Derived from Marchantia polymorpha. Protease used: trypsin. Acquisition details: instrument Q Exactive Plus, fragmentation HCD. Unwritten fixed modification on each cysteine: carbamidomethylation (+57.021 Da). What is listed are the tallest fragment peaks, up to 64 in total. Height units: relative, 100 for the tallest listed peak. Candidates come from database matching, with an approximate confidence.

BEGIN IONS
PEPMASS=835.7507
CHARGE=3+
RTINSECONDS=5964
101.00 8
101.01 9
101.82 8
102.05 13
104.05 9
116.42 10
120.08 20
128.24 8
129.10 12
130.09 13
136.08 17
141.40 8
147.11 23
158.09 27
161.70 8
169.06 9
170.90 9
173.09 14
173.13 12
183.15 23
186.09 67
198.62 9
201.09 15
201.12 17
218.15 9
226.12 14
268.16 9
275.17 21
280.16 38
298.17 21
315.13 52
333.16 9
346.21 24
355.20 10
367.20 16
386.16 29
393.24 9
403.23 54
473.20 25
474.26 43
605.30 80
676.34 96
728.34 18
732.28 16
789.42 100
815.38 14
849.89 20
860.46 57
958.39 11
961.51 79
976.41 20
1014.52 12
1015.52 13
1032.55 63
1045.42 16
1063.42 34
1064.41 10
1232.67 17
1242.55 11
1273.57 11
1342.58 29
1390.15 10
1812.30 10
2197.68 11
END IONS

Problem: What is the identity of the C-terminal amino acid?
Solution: K, that is, lysine.

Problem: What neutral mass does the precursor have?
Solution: In daltons, 2504.230, from (m/z − 1.00728) × 3.

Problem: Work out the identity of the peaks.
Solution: 147.11 is y1; 218.15 is y2; 275.17 is y3; 346.21 is y4; 403.23 is y5; 474.26 is y6; 605.30 is y7; 676.34 is y8; 789.42 is y9; 860.46 is y10; 961.51 is y11; 1032.55 is y12; 1232.67 is y14; 186.09 is b2; 315.13 is b3; 386.16 is b4; 473.20 is b5; 732.28 is b8; 976.41 is b10; 1063.42 is b11; 1273.57 is b13; 129.10 is y1-H2O; 130.09 is y1-NH3; 201.12 is y2-NH3; 1015.52 is y12-NH3; 169.06 is b2-NH3; 958.39 is b10-H2O; 1045.42 is b11-H2O; 1342.58 is b14-H2O; 158.09 is a2; 173.09 is AT internal; 201.09 is AE internal; 280.16 is SPI-H2O internal; 298.17 is SPI internal; 102.05 is imm E; 104.05 is imm M

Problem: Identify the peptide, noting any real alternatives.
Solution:
- NAEASGN(+0.98)SLMSPISIATALAMAGAGAK - 95%

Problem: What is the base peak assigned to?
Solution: The identity of the m/z 789.42 peak is y9: the last 9 residues (LAMAGAGAK), charge 1+.

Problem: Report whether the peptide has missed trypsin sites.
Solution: Missed sites: 0.

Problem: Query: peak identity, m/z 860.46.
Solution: Peak at m/z 860.46, assigned y10: the last 10 residues (ALAMAGAGAK), charge 1+.

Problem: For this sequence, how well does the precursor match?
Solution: Expected m/z 835.7490; deviation +2.1 ppm.